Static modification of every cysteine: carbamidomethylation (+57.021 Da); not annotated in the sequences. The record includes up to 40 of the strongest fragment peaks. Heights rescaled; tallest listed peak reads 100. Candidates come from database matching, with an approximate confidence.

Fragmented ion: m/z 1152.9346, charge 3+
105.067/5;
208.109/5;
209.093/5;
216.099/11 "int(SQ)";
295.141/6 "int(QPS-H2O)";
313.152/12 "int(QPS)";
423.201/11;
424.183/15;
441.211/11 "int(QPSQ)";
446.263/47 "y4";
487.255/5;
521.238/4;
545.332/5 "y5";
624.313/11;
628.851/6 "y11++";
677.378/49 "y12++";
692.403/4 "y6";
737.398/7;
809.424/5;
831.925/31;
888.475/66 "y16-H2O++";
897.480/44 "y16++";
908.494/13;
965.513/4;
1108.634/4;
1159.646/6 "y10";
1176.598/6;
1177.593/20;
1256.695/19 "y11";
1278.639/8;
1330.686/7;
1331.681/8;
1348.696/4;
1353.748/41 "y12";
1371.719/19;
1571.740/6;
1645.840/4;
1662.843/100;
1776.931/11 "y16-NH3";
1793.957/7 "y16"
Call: [Acetyl]-TFTPPPQLQQQQVKQPSQPPPQEIFVPTTK
Conf.: 0.60
Other possibilities: -
Neutral mass: 3455.782 Da

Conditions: The analysed material came from Homo sapiens. Sample details: material: saliva; clinical group: healthy; fraction: 3. Precursor fragmentation: HCD.